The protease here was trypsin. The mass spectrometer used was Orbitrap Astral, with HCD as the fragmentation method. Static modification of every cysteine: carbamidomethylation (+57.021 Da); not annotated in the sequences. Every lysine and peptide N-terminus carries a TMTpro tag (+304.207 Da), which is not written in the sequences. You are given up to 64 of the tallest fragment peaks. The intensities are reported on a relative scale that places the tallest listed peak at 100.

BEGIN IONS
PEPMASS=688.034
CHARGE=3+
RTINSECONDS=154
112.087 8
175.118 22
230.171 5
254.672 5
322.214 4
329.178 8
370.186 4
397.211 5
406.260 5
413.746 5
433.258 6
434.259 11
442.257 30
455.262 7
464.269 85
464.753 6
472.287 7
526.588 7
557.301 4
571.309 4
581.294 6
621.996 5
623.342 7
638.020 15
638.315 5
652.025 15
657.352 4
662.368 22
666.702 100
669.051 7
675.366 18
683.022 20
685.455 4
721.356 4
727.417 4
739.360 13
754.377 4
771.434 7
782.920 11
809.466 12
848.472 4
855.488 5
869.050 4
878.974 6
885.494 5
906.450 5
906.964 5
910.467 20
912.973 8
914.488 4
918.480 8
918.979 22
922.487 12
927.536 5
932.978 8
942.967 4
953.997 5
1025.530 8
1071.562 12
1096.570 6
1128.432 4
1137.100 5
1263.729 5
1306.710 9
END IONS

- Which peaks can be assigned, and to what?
  175.118 -> y1; 472.287 -> y4; 413.746 -> y7^2+; 927.536 -> y8; 464.269 -> y8^2+; 557.301 -> y10^2+; 662.368 -> y12^2+; 434.259 -> b1; 581.294 -> b2; 638.315 -> b3; 739.360 -> b4; 455.262 -> y4-NH3; 809.466 -> y7-NH3; 1025.530 -> y9-NH3; 1096.570 -> y10-NH3; 1306.710 -> y12-NH3; 675.366 -> b4-CH4SO; 721.356 -> b4-H2O; 885.494 -> b6-CH4SO; 1071.562 -> b8-CH4SO; 406.260 -> a1; 666.702 -> parent-CH4SO^3+; 112.087 -> immonium R-NH3

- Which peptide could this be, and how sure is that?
  EM[Oxidation]GTPLADTPTRPVTR, probability 0.99

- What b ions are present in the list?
  b1, b2, b3 and b4.

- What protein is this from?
  Dihydropyrimidinase-related protein 5 (DPYSL5, Q9BPU6), residues 506 to 521.

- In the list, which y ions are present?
  y1, y4, y7, y8, y10 and y12.

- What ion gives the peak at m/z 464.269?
  The ion y8^2+ gives the peak at m/z 464.269; it corresponds to the last 8 residues (TPTRPVTR), charge 2+.